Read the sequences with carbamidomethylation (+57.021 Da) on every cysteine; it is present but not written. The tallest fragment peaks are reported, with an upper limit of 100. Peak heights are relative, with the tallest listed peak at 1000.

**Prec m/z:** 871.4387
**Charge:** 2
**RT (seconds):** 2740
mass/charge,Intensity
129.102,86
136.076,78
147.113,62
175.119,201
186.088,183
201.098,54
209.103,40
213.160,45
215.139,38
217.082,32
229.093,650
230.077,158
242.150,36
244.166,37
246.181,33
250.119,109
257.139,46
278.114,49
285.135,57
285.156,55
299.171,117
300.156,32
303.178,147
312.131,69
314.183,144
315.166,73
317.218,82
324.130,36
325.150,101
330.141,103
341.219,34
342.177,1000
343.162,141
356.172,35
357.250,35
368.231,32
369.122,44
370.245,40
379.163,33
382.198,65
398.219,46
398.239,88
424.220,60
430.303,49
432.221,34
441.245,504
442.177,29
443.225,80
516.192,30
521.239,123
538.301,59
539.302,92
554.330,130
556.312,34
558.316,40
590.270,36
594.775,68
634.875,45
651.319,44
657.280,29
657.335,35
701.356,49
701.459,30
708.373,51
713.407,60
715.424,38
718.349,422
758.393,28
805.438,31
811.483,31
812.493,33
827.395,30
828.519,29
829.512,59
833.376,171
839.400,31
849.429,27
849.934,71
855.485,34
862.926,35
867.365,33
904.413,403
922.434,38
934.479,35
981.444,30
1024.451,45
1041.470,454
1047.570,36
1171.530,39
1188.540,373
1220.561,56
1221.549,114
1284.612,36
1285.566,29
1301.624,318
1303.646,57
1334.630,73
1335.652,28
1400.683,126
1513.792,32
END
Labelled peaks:
- y1, 175.119
- y2, 303.178
- y3, 432.221
- y6, 718.349
- y7, 833.376
- y8, 904.413
- y9, 1041.470
- y9++, 521.239
- y10, 1188.540
- y10++, 594.775
- y11, 1301.624
- y11++, 651.319
- y12, 1400.683
- b2, 229.093
- b3, 342.177
- b4, 441.245
- b5, 554.330
- y9-NH3, 1024.451
- b3-NH3, 325.150
- b4-NH3, 424.220
- a2, 201.098
- a3, 314.183
- precursor-NH3++, 862.926
- internal GQ, 186.088
- internal HA, 209.103
- internal LV, 213.160
- internal QL, 242.150
- internal FH-CO, 257.139
- internal FH, 285.135
- internal HAD, 324.130
- internal QLV, 341.219
- internal FHA, 356.172
- internal LFH, 398.219
Matches:
- [Carbamyl]-GQLVLFHADGQTEQR [0.99]
Modified residues: carbamylation on the N-terminus
Calculated mass: 1740.8543 Da
Precursor error: +4.9 ppm
Source protein: N-acetylglucosamine-1-phosphodiester alpha-N-acetylglucosaminidase (NAGPA, Q9UK23)
Position in protein: 249-263
Species: Homo sapiens
Precursor neutral mass: 1740.863 Da

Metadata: The sample comes from Homo sapiens. Experimental condition: clinical group: histologically normal; time: adult; material: monocytes; extract: basic reversed-phase peptide fractionation; method: basic reversed-phase fractionation, LTQ Orbitrap Elite; fraction: 13. Proteins were subjected to digestion with trypsin. Fragmentation | HCD.